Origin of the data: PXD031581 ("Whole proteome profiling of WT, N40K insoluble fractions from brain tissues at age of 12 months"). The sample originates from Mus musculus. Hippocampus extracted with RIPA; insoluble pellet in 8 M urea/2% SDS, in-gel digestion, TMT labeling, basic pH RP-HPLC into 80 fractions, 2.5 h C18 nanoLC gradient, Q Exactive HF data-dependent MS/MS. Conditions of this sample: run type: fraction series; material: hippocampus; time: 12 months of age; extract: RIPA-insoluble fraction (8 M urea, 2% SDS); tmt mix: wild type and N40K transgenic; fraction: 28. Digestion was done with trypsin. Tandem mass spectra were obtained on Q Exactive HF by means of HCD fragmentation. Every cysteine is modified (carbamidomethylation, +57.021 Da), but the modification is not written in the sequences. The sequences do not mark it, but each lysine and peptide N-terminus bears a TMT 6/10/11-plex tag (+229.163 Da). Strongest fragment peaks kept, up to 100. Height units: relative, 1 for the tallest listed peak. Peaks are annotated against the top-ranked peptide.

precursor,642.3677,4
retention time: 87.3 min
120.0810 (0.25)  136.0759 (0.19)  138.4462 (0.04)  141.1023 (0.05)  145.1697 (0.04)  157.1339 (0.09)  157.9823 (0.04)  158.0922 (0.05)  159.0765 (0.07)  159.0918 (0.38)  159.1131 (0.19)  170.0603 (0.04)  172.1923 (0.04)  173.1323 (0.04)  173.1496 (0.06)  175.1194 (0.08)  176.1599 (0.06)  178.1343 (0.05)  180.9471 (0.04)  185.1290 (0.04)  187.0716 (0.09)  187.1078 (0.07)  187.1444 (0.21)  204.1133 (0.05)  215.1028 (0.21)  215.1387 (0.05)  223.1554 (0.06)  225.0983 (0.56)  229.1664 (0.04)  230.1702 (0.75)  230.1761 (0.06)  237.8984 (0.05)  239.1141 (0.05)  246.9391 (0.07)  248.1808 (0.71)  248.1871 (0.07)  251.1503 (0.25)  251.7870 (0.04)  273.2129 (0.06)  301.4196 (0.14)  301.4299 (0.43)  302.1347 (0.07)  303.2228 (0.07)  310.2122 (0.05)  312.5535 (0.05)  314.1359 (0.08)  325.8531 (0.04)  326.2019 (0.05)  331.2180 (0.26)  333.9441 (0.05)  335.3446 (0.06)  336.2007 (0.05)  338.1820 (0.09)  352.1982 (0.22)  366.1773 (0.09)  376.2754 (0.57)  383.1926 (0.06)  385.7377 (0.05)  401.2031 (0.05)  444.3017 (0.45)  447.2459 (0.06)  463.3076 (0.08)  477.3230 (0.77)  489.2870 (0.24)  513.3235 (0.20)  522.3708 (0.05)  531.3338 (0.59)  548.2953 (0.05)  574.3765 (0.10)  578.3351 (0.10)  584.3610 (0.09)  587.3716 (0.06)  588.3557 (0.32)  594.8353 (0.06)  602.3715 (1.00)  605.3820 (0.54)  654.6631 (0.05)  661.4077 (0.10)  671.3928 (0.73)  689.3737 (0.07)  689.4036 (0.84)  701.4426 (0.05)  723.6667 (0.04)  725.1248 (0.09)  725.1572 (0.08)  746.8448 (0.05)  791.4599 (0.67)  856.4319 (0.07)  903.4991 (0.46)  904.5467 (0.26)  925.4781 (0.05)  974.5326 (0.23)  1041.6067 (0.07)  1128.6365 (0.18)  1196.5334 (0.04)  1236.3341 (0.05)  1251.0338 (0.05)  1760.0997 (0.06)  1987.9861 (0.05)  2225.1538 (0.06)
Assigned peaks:
| m/z | ion |
|---|---|
| 157.1339 | internal-AI-CO |
| 159.0765 | internal-SA |
| 159.0918 | imm(W) |
| 159.1131 | internal-SV-CO |
| 185.1290 | internal-AI |
| 187.0716 | internal-DA |
| 187.1078 | internal-SV |
| 187.1444 | internal-IT-CO |
| 215.1028 | internal-VD |
| 215.1387 | internal-IT |
| 223.1554 | internal-IH-CO |
| 225.0983 | internal-HS |
| 230.1702 | intact tag |
| 251.1503 | internal-IH |
| 302.1347 | internal-SVD |
| 303.2228 | a(1) |
| 331.2180 | b(1) |
| 338.1820 | internal-IHS |
| 352.1982 | internal-TIH |
| 376.2754 | y(1) |
| 401.2031 | internal-DAIT |
| 444.3017 | b(2) |
| 477.3230 | y(2) |
| 513.3235 | b(3)-H2O |
| 531.3338 | b(3) |
| 574.3765 | a(4) |
| 584.3610 | b(4)-H2O |
| 587.3716 | y(3)-H2O |
| 588.3557 | y(3)-NH3 |
| 602.3715 | b(4) |
| 605.3820 | y(3) |
| 661.4077 | a(5) |
| 671.3928 | b(5)-H2O |
| 689.4036 | b(5) |
| 791.4599 | y(4) |
| 903.4991 | b(7) |
| 904.5467 | y(5) |
| 974.5326 | b(8) |
| 1041.6067 | y(6) |
| 1128.6365 | y(7) |
Peptide: TLSASVDAITIHSHLWQTK, 99%
Modifications: only the fixed ones
Molecular formula: C110[13C]8H190N28[15N]2O33
Calculated monoisotopic mass: 2565.4321 Da
Mass error: +3.7 ppm
Explained intensity: 71%
Bonds covered: 14 of 18
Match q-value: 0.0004
Protein: Calmodulin-regulated spectrin-associated protein 2 (Camsap2, Q8C1B1)
Organism: Mus musculus
Neutral mass: 2565.442 Da
Stretches of unproven order: V6-D7, I9-H12